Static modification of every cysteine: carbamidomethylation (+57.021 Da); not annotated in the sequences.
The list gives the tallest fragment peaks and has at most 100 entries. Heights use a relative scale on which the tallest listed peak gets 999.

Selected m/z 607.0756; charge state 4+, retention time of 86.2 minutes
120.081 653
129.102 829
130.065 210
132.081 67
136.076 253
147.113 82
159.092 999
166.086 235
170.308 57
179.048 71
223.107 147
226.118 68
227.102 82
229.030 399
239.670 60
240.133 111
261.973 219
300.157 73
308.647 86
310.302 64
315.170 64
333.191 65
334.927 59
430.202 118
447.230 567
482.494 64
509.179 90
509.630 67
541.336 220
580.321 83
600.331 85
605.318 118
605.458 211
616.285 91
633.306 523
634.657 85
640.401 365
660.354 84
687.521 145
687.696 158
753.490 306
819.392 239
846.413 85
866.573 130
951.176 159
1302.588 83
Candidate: KGEILVIIEKPEEQWWSARN - very likely
Modified residues: none
Chemical formula: C111H173N29O32
Error: -2.8 ppm
Intensity explained: 45%
From protein: Crk-like protein (CRKL, P46109)
Organism: Homo sapiens
Marked peaks: {"Imm-W": 159.092, "int(PE)": 227.102, "int(GEI)": 300.157, "y5-NH3^2": 308.647, "b3": 315.170, "y4-NH3": 430.202, "y4": 447.230, "b5": 541.336, "y5-NH3": 616.285, "y5": 633.306, "b6": 640.401, "b16^3": 660.354, "b7": 753.490, "y6": 819.392, "b8": 866.573, "y10": 1302.588}

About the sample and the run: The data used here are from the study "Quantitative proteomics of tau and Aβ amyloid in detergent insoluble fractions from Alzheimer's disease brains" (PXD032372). The sample was taken from Homo sapiens. Sample conditions: material: frontal cortex; clinical group: Alzheimer's disease. Digestion: Lys-N. Acquisition: HCD on Orbitrap Eclipse.